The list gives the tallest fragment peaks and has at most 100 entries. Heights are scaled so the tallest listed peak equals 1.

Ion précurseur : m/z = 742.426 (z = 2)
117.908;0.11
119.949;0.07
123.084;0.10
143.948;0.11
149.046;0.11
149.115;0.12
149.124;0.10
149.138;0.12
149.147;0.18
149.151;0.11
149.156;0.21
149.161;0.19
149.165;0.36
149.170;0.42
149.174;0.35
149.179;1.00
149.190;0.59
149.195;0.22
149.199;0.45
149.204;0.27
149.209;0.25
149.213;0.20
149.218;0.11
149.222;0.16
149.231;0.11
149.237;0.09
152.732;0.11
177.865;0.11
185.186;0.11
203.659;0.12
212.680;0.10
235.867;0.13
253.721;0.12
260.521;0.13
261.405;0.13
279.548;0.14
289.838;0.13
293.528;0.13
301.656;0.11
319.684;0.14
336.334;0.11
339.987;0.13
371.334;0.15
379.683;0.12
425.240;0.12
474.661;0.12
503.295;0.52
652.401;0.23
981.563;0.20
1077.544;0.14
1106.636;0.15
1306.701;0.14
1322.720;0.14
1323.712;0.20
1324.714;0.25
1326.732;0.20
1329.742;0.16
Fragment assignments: y5+ = 503.295 | b3+ = 652.401 | b6+ = 981.563
Sequence: (+304.21)-SFLLTDLASGR
Match probability: 60%
Observed mass: 1482.837 Da

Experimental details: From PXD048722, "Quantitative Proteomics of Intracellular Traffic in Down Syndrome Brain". The sample comes from Mus musculus. Experimental condition: strain: Ts65Dn x B6C3F1 offspring; material: cerebral cortex synaptic fraction; extract: Triton-insoluble synaptic fraction. Proteolytic enzyme: trypsin. Instrument of acquisition: Orbitrap Fusion.